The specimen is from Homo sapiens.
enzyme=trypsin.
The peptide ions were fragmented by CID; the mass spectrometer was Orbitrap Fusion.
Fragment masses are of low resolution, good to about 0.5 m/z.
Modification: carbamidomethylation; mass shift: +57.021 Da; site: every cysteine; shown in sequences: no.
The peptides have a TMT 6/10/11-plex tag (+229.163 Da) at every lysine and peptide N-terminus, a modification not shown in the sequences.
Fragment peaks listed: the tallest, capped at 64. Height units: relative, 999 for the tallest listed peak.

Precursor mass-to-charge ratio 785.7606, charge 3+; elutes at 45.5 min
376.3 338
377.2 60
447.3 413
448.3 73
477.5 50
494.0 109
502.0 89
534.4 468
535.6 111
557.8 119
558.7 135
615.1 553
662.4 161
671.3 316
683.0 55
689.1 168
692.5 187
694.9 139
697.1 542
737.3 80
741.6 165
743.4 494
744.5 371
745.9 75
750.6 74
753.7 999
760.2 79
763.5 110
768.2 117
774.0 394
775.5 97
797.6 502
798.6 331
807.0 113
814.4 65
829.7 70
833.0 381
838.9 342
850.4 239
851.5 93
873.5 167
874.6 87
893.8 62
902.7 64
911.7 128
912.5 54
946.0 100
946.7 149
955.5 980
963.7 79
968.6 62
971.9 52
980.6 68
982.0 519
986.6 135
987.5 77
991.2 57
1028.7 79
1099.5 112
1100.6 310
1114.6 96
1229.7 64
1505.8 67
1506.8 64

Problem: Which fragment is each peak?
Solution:
- 376.3: y1+
- 377.2: y1+ isotope
- 447.3: y2+
- 448.3: y2+ isotope
- 494.0: b7++
- 534.4: y3+
- 535.6: y3+ isotope
- 557.8: b8++
- 615.1: b9++
- 662.4: y4+
- 671.3: b4-H2O+
- 697.1: b10++
- 743.4: b5-NH3+
- 753.7: b11++
- 760.2: b5+
- 763.5: y5+
- 850.4: y6+
- 851.5: y6+ isotope
- 873.5: b6+
- 874.6: b6+ isotope
- 911.7: b14++
- 946.0: b15-H2O++
- 955.5: b15++
- 963.7: y7+
- 968.6: b7-H2O+
- 986.6: b7+
- 987.5: b7+ isotope
- 1114.6: b8+
- 1229.7: b9+
- 1505.8: b11+
- 1506.8: b11+ isotope

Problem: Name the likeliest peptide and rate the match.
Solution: MEAQALLQDYISTQSAK
P(correct): 0.99

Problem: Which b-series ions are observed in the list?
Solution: b5, b6, b7, b8, b9, b10, b11, b14 and b15.

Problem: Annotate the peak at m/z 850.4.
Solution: The signal at m/z 850.4 is annotated y6+: the last 6 residues (STQSAK), charge 1+.

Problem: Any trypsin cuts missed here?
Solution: No.